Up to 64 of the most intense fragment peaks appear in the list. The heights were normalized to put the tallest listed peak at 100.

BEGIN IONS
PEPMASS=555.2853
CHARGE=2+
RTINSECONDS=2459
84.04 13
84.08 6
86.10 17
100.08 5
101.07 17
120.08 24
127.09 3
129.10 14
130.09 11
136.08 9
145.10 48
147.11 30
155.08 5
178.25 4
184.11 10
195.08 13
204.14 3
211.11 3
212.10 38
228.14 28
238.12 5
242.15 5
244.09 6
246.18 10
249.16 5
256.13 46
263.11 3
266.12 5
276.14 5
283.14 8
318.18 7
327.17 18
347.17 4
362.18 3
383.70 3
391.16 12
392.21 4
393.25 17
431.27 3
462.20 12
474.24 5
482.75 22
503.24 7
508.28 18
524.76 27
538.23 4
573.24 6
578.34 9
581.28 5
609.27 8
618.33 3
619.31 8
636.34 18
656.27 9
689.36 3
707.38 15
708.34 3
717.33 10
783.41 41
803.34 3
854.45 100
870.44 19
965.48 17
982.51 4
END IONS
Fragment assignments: y1 +K 147.11, y2 +V 246.18, y3 +F 393.25, y4 +D 508.28, y5 +Q 636.34, y6 +F 783.41, y6++ 392.21, y7 +A 854.45, y8 +Q 982.51, b2 +[+26.0157]-TQ 256.13, b3 +A 327.17, b4 +F 474.24, b6 +QD 717.33, y1-H2O 129.10, y1-NH3 130.09, y5-H2O 618.33, y5-NH3 619.31, y6-NH3++ 383.70, y8-NH3 965.48, y8-H2O++ 482.75, b2-H2O 238.12, a1 100.08, a2 228.14, int(QD) 244.09, int(DF) 263.11, int(FQ) 276.14, int(QAF) 347.17, int(DFV) 362.18, int(FQD) 391.16, int(AFQD) 462.20, int(FQDF) 538.23, Q-NH3 immonium 84.04, K-NH3 immonium 84.08, Q immonium 101.07, F immonium 120.08
Peptide: [+26.0157]-TQAFQDFVK
Match confidence: fairly confident
PTMs: an acetaldehyde adduct on the N-terminus | Theoretical neutral mass: 1108.5553 Da | Explained intensity: 64% | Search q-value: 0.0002 | Order not shown by the fragments: none

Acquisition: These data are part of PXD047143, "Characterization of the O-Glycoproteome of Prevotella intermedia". The sample comes from Prevotella intermedia ATCC 25611 = DSM 20706. The digesting enzyme was trypsin. What were the spectra measured on? Orbitrap Fusion Lumos.